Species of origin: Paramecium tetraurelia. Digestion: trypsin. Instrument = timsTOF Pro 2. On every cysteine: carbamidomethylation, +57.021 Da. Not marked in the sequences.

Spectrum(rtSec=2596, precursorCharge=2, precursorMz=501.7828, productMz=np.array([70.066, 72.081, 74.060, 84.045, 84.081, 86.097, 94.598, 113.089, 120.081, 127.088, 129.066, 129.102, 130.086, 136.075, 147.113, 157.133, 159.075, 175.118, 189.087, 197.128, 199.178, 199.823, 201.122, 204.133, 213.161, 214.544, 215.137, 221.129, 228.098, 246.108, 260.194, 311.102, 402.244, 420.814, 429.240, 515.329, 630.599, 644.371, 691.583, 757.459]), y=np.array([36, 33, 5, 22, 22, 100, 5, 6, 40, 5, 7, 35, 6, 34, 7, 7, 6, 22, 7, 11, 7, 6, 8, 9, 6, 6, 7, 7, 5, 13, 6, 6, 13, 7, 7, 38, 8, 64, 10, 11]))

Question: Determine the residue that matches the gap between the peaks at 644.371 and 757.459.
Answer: Spacing 113.088 -> leucine or isoleucine (L/I), residue mass 113.084.

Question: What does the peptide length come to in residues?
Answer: It has 9 residues.

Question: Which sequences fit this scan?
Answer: SGTLELLNR
Probability: 98%
Other candidates: nothing close

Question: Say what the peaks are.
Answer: 86.097 is Imm-L/I | 644.371 is y5 | 515.329 is y4 | 84.045 is Imm-E-H2O | 175.118 is y1 | 402.244 is y3 | 246.108 is b3 | 197.128 is internal TL-H2O | 757.459 is y6 | 215.137 is internal TL | 159.075 is internal GT | 74.060 is Imm-T | 228.098 is b3-H2O